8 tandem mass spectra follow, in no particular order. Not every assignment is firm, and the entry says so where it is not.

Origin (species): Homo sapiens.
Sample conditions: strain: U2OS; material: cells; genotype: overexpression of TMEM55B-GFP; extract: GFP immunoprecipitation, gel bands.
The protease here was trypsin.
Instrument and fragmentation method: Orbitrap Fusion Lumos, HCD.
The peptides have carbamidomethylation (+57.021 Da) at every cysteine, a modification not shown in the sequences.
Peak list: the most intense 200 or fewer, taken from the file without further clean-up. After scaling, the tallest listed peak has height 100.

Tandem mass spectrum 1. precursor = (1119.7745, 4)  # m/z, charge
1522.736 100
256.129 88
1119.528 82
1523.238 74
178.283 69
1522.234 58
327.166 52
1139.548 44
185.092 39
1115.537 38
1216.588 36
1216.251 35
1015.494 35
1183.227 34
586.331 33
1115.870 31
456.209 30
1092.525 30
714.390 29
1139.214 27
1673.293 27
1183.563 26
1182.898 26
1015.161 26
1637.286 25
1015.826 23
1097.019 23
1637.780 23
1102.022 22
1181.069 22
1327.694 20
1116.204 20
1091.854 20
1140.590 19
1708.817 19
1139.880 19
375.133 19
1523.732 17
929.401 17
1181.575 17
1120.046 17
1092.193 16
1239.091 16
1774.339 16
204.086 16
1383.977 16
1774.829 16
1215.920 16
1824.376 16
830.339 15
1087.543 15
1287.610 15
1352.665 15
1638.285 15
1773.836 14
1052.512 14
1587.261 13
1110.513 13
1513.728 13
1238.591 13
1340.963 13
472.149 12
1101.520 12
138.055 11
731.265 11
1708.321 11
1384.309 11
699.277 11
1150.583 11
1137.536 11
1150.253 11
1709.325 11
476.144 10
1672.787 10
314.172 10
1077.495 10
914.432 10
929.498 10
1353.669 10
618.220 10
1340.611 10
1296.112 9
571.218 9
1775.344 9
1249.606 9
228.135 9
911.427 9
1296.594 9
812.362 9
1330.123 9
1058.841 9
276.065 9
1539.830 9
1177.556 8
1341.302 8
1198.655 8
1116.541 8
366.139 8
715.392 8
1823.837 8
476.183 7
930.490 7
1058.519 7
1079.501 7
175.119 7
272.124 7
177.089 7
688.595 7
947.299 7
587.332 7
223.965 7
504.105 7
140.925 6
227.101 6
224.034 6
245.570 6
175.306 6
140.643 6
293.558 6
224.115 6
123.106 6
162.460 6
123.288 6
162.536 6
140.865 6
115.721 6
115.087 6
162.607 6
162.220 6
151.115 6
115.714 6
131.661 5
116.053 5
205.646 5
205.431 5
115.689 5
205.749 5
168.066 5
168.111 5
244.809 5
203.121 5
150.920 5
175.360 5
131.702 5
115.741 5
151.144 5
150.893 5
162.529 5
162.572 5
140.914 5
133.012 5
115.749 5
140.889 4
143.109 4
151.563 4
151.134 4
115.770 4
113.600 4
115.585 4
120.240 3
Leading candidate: unassigned

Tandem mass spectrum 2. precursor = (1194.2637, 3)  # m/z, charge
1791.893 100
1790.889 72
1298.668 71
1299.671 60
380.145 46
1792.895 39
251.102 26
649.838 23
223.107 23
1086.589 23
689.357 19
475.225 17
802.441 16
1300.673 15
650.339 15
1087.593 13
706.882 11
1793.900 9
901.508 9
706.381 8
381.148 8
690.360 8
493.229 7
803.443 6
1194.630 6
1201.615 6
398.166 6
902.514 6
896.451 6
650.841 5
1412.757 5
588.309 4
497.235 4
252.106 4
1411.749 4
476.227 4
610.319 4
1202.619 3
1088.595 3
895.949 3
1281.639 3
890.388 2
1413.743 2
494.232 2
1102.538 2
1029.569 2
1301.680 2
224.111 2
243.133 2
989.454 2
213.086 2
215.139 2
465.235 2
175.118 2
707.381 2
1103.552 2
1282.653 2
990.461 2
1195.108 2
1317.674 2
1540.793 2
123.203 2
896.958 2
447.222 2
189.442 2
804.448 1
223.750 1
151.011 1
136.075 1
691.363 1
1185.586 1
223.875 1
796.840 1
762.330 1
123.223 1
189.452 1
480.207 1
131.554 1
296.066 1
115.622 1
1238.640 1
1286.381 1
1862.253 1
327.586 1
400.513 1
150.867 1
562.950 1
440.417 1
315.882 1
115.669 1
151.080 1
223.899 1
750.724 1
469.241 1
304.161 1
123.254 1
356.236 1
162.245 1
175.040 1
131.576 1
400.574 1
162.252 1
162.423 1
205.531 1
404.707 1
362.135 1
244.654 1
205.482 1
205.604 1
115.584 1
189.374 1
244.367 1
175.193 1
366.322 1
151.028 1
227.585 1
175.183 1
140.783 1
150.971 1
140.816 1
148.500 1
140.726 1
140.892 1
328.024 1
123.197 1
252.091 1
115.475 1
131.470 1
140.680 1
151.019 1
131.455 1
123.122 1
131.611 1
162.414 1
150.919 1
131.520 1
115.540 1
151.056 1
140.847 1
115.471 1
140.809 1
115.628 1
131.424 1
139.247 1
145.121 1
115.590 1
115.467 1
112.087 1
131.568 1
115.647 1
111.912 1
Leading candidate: unknown

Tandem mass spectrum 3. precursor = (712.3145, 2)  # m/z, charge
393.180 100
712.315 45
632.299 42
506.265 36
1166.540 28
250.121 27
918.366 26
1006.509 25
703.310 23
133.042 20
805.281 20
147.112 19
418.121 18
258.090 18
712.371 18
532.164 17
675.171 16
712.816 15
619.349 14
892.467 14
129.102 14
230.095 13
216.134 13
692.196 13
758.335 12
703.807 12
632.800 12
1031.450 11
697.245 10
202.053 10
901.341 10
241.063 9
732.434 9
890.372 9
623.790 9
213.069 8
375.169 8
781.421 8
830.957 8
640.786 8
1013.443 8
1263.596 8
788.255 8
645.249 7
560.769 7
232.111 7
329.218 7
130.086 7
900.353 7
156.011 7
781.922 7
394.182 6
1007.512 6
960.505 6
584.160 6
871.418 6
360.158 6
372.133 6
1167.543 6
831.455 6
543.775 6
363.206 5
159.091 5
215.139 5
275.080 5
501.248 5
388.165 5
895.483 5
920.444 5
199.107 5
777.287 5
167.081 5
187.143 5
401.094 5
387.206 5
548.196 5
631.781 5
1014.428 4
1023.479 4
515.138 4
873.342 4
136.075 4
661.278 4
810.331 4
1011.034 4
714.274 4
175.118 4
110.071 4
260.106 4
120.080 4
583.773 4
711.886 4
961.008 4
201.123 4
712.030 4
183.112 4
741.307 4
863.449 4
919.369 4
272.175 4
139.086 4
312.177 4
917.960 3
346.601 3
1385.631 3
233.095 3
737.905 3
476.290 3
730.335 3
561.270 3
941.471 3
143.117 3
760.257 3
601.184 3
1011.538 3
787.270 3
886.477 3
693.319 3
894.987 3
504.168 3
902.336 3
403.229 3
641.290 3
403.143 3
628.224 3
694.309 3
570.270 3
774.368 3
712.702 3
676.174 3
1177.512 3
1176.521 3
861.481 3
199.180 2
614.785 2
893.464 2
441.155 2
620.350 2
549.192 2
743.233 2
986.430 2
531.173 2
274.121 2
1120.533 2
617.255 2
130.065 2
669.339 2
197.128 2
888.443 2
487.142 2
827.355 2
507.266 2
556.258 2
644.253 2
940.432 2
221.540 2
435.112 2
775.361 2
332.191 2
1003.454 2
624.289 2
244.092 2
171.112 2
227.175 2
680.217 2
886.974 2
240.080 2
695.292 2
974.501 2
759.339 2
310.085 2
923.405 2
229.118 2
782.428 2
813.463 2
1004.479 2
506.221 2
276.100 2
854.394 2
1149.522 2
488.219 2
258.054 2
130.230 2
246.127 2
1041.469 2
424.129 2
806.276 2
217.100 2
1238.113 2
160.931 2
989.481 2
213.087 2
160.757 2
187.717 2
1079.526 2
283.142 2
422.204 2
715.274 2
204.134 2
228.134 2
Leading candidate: unassigned

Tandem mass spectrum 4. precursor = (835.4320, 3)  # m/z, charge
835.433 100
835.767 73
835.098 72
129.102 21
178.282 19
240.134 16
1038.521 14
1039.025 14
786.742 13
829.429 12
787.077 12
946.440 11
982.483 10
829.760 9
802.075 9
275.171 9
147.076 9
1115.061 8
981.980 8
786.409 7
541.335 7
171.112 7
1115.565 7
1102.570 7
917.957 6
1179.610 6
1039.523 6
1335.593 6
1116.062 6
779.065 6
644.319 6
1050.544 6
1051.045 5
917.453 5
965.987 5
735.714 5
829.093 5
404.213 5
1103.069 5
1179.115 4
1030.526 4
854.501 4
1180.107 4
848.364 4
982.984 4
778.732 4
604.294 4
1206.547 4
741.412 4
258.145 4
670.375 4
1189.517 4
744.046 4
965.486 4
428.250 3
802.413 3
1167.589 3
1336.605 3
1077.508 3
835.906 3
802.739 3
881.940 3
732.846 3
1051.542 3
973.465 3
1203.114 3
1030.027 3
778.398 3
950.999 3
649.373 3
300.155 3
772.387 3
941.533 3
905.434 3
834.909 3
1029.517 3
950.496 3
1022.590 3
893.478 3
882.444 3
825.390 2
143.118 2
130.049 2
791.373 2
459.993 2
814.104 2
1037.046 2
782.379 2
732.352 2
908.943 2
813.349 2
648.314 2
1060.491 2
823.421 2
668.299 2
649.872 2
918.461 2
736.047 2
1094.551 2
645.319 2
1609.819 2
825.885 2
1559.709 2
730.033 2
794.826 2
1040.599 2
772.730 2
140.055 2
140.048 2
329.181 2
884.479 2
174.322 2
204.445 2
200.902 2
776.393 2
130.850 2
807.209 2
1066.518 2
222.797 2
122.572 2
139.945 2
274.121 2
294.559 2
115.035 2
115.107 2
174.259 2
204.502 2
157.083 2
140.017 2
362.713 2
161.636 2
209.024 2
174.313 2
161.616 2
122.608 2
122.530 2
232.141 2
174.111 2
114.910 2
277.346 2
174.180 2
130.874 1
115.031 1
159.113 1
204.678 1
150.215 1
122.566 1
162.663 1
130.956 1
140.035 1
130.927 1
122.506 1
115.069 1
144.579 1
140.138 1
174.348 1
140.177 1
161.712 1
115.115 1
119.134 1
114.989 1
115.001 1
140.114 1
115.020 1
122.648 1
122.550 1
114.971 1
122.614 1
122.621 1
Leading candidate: no reliable match

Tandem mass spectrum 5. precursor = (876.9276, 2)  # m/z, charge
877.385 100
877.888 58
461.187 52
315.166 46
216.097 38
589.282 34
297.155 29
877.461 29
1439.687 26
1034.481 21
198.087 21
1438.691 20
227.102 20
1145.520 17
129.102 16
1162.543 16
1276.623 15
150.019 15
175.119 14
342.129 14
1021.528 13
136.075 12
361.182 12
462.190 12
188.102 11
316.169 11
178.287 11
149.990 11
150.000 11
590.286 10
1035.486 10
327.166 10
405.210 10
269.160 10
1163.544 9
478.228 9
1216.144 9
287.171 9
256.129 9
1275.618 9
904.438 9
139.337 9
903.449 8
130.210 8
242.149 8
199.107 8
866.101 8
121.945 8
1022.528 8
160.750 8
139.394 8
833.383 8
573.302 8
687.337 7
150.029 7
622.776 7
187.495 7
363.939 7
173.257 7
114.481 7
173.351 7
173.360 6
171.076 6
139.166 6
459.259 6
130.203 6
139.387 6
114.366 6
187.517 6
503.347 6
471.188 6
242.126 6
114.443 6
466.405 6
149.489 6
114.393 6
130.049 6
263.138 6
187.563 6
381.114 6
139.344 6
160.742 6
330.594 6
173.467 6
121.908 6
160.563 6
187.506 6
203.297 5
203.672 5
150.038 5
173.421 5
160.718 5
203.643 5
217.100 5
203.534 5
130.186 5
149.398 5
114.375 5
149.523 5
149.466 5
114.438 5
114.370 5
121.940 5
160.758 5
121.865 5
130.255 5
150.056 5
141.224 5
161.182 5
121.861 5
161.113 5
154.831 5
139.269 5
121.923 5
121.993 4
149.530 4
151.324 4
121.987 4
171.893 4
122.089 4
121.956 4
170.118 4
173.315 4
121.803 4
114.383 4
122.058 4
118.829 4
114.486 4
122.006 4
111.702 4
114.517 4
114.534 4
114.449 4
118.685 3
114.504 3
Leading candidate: unidentified

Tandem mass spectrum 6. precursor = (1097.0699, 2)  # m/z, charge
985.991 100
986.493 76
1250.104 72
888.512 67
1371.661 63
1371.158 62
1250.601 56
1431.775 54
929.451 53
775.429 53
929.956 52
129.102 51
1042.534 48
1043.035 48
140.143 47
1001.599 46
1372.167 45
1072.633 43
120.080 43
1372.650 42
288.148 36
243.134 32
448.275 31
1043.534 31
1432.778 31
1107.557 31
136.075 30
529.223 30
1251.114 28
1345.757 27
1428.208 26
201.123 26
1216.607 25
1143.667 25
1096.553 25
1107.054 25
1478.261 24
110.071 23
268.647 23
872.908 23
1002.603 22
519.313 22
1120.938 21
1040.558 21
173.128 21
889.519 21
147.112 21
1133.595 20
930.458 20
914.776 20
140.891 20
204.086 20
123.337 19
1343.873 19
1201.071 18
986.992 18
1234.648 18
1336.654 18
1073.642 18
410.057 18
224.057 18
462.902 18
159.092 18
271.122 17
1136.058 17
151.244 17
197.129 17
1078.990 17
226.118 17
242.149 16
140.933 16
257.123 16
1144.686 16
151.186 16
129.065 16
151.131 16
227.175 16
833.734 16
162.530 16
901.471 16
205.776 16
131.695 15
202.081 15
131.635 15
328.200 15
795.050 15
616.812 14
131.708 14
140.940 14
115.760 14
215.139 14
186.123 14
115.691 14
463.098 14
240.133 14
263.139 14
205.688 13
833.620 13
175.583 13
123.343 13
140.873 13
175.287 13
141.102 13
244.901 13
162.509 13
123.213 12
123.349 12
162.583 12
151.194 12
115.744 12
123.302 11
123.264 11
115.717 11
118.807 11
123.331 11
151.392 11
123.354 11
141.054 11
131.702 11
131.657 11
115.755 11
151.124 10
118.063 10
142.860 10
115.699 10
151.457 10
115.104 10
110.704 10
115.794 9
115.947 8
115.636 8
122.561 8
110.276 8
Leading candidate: none found

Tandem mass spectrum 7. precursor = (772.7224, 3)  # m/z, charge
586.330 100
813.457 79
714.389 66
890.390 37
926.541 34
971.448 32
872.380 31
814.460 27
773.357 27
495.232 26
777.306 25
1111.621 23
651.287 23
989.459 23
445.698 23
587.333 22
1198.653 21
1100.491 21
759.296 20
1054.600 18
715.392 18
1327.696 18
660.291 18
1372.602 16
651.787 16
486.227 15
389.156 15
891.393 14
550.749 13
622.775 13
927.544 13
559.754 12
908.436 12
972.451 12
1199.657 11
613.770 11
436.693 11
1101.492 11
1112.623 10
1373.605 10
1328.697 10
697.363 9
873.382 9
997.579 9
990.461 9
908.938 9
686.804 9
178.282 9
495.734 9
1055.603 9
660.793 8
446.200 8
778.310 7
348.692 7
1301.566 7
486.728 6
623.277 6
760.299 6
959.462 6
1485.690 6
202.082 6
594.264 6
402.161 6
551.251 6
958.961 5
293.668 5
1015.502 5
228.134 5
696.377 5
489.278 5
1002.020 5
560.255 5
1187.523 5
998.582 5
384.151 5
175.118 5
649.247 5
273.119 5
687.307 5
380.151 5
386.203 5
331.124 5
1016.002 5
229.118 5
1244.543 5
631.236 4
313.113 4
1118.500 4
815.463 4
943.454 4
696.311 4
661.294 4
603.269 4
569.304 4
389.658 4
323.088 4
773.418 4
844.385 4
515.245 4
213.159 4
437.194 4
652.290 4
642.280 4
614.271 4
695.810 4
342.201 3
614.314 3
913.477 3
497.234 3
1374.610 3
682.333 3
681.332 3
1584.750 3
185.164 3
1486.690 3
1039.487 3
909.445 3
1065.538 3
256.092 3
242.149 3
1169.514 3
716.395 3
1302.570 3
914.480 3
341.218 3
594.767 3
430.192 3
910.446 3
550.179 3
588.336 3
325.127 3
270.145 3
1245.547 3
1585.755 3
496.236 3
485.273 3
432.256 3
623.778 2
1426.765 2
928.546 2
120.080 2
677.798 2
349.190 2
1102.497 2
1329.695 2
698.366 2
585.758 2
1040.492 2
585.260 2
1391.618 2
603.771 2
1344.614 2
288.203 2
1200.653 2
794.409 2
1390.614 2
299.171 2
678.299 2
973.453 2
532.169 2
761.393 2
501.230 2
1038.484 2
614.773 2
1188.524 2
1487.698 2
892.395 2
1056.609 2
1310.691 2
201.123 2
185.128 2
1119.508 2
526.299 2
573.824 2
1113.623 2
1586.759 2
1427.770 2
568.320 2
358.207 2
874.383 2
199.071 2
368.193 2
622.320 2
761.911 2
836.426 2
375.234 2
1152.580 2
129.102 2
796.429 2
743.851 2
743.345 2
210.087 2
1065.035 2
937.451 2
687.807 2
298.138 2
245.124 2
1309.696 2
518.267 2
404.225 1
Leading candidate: unassigned

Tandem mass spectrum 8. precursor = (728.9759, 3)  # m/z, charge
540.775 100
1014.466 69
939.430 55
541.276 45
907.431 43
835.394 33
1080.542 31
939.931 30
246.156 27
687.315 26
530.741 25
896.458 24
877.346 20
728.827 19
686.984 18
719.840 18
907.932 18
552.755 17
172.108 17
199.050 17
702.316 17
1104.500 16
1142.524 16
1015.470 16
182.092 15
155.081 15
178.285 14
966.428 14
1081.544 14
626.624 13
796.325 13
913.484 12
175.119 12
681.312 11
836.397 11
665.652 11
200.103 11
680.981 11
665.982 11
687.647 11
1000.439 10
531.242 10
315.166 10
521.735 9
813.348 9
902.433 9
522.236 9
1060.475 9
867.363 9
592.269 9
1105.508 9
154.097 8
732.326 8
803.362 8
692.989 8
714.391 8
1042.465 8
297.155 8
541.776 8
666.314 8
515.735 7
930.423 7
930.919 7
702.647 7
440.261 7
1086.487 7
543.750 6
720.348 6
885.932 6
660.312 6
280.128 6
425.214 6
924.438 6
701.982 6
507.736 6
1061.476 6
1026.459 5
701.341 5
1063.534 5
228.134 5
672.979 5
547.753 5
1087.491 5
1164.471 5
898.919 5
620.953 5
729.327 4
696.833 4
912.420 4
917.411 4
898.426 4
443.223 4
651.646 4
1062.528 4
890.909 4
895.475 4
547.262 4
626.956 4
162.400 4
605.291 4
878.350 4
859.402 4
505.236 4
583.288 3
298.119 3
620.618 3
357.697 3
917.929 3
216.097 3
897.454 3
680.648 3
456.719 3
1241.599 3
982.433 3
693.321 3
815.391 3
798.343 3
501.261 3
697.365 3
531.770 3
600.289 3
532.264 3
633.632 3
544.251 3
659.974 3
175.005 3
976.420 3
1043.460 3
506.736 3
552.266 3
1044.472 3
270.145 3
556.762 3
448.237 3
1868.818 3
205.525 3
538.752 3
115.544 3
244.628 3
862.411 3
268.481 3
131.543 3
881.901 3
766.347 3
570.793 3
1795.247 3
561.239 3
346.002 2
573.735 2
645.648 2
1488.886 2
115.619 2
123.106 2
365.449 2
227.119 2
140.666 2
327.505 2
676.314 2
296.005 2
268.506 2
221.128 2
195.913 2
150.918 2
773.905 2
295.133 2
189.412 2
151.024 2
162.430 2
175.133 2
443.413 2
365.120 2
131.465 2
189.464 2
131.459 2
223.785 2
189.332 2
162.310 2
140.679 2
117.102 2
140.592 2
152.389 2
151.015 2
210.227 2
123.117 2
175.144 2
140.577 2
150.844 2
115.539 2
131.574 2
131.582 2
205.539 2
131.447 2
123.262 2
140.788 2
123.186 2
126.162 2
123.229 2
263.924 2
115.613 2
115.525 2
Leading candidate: not identified